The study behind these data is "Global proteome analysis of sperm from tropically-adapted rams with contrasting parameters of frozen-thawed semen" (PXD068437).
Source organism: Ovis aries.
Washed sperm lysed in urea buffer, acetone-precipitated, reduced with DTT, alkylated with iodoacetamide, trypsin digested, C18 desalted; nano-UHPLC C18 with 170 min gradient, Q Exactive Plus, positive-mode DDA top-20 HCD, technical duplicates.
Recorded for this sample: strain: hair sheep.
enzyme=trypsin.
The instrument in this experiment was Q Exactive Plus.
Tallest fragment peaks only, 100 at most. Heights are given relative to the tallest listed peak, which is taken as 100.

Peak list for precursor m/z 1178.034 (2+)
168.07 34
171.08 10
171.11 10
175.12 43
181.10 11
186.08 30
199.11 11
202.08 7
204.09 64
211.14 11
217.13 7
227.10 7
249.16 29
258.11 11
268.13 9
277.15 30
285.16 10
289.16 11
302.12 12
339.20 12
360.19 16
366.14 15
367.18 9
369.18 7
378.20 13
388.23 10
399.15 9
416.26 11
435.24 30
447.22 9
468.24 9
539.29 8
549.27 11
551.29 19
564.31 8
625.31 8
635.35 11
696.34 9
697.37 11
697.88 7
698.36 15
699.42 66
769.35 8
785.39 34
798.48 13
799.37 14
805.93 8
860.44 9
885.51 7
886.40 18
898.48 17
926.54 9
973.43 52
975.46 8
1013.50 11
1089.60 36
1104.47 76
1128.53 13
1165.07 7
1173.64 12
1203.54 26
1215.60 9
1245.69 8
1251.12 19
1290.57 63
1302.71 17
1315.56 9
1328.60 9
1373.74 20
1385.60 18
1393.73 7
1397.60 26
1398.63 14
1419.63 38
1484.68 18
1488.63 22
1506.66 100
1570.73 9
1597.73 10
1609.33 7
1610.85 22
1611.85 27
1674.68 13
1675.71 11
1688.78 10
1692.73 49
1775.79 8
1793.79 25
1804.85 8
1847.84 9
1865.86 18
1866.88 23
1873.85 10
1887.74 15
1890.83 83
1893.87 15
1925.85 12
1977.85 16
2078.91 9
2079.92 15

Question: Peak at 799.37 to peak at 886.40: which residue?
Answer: Taking the difference yields 87.03, in agreement with serine (S), residue mass 87.03.

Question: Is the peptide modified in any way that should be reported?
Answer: None.

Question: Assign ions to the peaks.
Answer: 175.12 (y1 +R); 435.24 (y3 +PY); 549.27 (y4 +N); 799.37 (y6 +SY); 886.40 (y7 +S); 973.43 (y8 +S); 1104.47 (y9 +M); 1203.54 (y10 +V); 1290.57 (y11 +S); 1419.63 (y12 +E); 1506.66 (y13 +S); 1692.73 (y14 +W); 1793.79 (y15 +T); 1890.83 (y16 +P); 1977.85 (y17 +S); 2078.91 (y18 +T); 277.15 (b2 +LY); 378.20 (b3 +T); 1488.63 (y13-H2O); 1675.71 (y14-NH3); 360.19 (b3-H2O); 447.22 (b4-H2O); 249.16 (a2); 171.11 (internal PT-CO); 181.10 (internal PT-H2O); 199.11 (internal PT); 2079.92 (y18 iso1)

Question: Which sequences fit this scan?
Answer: LYTSPTWSESVMSSSYNPYR
Est. probability: 0.99

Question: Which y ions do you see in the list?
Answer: y1, y3, y4, y6, y7, y8, y9, y10, y11, y12, y13, y14, y15, y16, y17 and y18.

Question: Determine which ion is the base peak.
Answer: The peak at m/z 1506.66 is y13: the last 13 residues (SESVMSSSYNPYR), charge 1+.

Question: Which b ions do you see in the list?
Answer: b2 and b3.